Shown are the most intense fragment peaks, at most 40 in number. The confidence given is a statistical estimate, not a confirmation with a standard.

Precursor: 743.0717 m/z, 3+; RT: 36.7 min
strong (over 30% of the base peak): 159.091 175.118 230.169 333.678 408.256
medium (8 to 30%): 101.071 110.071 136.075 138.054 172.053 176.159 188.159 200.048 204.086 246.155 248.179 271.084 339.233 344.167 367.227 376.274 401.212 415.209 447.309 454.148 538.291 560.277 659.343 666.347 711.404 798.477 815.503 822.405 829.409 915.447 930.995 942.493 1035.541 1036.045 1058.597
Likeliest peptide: [TMT6plex]-HGNQYIQVNEPWK[TMT6plex]R 0.99
Mods: a TMT 6/10/11-plex tag on the N-terminus and a TMT 6/10/11-plex tag on K13; Theoretical neutral mass: 2226.2064 Da; Precursor error: -5.9 ppm; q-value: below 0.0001; Species: Mus musculus; Order not shown by the fragments: G2-N3, Q7-V8, N9-E10, P11-K13
Fragment ions:
101.071 imm Q
110.071 imm H
136.075 imm Y
159.091 imm W
175.118 y1
230.169 tag ion
333.678 b4(2+)
339.233 a1
367.227 b1
408.256 y4(2+)
415.209 b5(2+)
538.291 b3
666.347 b4
798.477 y4-17
815.503 y4
829.409 b5
930.995 y13(2+)
942.493 b6
1058.597 y6

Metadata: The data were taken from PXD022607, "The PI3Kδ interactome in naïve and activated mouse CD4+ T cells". Biological source: Mus musculus. The protease used was trypsin. Recorded with HCD fragmentation (instrument: Q Exactive Plus).